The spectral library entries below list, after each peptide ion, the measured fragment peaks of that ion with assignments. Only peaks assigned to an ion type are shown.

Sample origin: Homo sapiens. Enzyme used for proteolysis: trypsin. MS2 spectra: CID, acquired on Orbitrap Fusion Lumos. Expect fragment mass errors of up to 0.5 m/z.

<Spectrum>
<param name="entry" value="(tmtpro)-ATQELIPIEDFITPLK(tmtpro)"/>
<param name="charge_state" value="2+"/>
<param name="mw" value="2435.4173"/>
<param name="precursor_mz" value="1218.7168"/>
<peaks>
<ion peak_mz="451.4" i="22" assignment="y1"/>
<ion peak_mz="661.5" i="39" assignment="y3"/>
<ion peak_mz="762.6" i="17" assignment="y4"/>
<ion peak_mz="847.6" i="36" assignment="b5"/>
<ion peak_mz="848.6" i="19" assignment="b5 13C"/>
<ion peak_mz="960.7" i="100" assignment="b6"/>
<ion peak_mz="961.7" i="58" assignment="b6 13C"/>
<ion peak_mz="1022.7" i="17" assignment="y6"/>
<ion peak_mz="1476.9" i="74" assignment="y10"/>
</peaks>
</Spectrum>
Estimated probability: 99%

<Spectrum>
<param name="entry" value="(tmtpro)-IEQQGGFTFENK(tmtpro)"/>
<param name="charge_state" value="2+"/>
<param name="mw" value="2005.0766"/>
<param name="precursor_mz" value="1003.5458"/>
<peaks>
<ion peak_mz="418.3" i="40" assignment="b1"/>
<ion peak_mz="451.4" i="50" assignment="y1"/>
<ion peak_mz="565.4" i="31" assignment="y2"/>
<ion peak_mz="803.5" i="34" assignment="b4"/>
<ion peak_mz="841.6" i="27" assignment="y4"/>
<ion peak_mz="942.6" i="32" assignment="y5"/>
<ion peak_mz="994.7" i="100" assignment="precursor-H2O++"/>
<ion peak_mz="1203.7" i="48" assignment="y8"/>
<ion peak_mz="1204.7" i="29" assignment="y8 13C"/>
<ion peak_mz="1441.8" i="37" assignment="b10"/>
<ion peak_mz="1555.8" i="25" assignment="b11"/>
<ion peak_mz="1588.8" i="46" assignment="y11"/>
<ion peak_mz="1589.8" i="28" assignment="y11 13C"/>
</peaks>
</Spectrum>
Estimated probability: 99%